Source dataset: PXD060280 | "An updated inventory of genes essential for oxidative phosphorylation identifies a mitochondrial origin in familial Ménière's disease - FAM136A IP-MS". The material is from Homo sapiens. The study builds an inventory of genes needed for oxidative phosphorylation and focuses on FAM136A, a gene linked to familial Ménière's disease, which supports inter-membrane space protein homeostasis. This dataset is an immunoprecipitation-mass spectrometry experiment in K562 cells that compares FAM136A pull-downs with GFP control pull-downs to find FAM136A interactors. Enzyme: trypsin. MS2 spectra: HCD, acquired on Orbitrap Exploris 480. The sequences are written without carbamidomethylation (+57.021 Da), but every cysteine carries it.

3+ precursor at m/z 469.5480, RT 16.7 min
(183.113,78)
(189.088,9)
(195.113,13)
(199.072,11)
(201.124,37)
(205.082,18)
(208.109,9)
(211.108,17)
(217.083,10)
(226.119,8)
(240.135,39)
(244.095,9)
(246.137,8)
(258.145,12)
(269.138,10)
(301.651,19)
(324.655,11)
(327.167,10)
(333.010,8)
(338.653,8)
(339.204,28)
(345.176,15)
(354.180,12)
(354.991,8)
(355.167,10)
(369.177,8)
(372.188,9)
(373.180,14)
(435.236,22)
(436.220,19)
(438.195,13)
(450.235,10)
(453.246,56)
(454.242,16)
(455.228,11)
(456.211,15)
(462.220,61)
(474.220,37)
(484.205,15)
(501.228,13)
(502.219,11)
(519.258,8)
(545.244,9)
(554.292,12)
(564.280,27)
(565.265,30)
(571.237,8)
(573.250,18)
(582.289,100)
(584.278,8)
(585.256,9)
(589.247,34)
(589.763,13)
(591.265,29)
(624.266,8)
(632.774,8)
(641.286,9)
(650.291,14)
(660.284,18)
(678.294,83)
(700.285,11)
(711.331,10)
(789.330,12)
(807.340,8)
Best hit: EVKNEESEKEDA
Match confidence: very strong, 99%
PTMs: none; Error: +0.9 ppm; Intensity explained: 57%; Bond coverage: 6 of 11; Protein: Large ribosomal subunit protein uL1m (MRPL1, Q9BYD6); Position in protein: 314-325; Protein's organism: Homo sapiens
Assignments:
- 205.082: y2
- 462.220: y4
- 591.265: y5
- 678.294: y6
- 807.340: y7
- 589.763: y10++
- 573.250: y5-H2O
- 660.284: y6-H2O
- 789.330: y7-H2O
- 211.108: b2-H2O
- 339.204: b3-H2O
- 453.246: b4-H2O
- 582.289: b5-H2O
- 711.331: b6-H2O
- 650.291: b11-H2O++
- 201.124: a2
- 189.088: int. ES-CO
- 199.072: int. ES-H2O
- 217.083: int. ES
- 240.135: int. EK-H2O
- 244.095: int. NE
- 258.145: int. EK
- 327.167: int. SEK-H2O
- 345.176: int. SEK
- 354.180: int. KNE-H2O
- 372.188: int. KNE
- 474.220: int. ESEK
- 501.228: int. KNEE